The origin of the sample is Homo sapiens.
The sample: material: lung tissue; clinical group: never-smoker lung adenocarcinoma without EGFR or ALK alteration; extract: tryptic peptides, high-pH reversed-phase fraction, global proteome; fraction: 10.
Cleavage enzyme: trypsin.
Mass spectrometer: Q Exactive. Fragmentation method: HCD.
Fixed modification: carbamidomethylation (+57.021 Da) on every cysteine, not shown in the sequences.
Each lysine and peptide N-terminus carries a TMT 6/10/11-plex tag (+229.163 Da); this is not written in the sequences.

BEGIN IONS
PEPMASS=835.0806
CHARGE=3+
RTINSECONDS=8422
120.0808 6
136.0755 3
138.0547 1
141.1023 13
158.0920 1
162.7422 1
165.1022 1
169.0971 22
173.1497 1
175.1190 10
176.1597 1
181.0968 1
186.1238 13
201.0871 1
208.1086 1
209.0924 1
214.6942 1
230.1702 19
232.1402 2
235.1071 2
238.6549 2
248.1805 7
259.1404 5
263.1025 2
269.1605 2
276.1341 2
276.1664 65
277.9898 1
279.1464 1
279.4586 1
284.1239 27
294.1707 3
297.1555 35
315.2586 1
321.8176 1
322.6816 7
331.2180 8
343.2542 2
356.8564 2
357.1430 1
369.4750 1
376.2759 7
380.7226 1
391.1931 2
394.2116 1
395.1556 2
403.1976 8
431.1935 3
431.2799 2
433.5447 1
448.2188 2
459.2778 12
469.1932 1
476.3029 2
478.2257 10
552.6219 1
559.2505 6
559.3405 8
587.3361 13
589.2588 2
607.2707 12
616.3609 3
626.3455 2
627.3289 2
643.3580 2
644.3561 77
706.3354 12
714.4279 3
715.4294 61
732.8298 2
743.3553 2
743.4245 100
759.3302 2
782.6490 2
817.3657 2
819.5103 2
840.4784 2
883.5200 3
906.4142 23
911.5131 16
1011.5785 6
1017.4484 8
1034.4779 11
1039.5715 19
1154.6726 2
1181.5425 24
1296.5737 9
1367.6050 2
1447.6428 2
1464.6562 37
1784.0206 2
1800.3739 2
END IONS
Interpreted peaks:
| m/z | ion |
|---|---|
| 175.12 | y1 |
| 276.17 | y2 |
| 391.19 | y3 |
| 478.23 | y4 |
| 607.27 | y5 |
| 706.34 | y6 |
| 906.41 | y8 |
| 1034.48 | y9 |
| 1181.54 | y10 |
| 1296.57 | y11 |
| 1367.61 | y12 |
| 1464.66 | y13 |
| 732.83 | y13++ |
| 331.22 | b1 |
| 459.28 | b2 |
| 587.34 | b3 |
| 644.36 | b4 |
| 743.42 | b5 |
| 840.48 | b6 |
| 911.51 | b7 |
| 1039.57 | b8 |
| 158.09 | y1-NH3 |
| 259.14 | y2-NH3 |
| 589.26 | y5-H2O |
| 817.37 | y7-H2O |
| 1017.45 | y9-NH3 |
| 1447.64 | y13-NH3 |
| 626.35 | b4-H2O |
| 627.33 | b4-NH3 |
| 431.28 | a2 |
| 559.34 | a3 |
| 616.36 | a4 |
| 715.43 | a5 |
| 883.52 | a7 |
| 1011.58 | a8 |
| 141.10 | int. PA-CO |
| 169.10 | int. PA |
| 201.09 | int. AE |
| 235.11 | int. DF-CO |
| 263.10 | int. DF |
| 276.13 | int. FQ |
| 284.12 | int. PAD |
| 297.16 | int. PAQ |
| 431.19 | int. PADF |
| 559.25 | int. PADFQ |
| 120.08 | immonium F |
| 230.17 | intact tag |
Potential peptides:
1. TQQGVPAQPADFQAEVESDTR, probability 99%
Mods: only the fixed ones
Chemical formula: C103[13C]4H168N29[15N]O39
Theoretical neutral mass: 2502.2189 Da
Backbone bonds with an ion: 19 of 20
From protein: Receptor-type tyrosine-protein phosphatase F (PTPRF, P10586)
Residues: 507-527
Taxon: Homo sapiens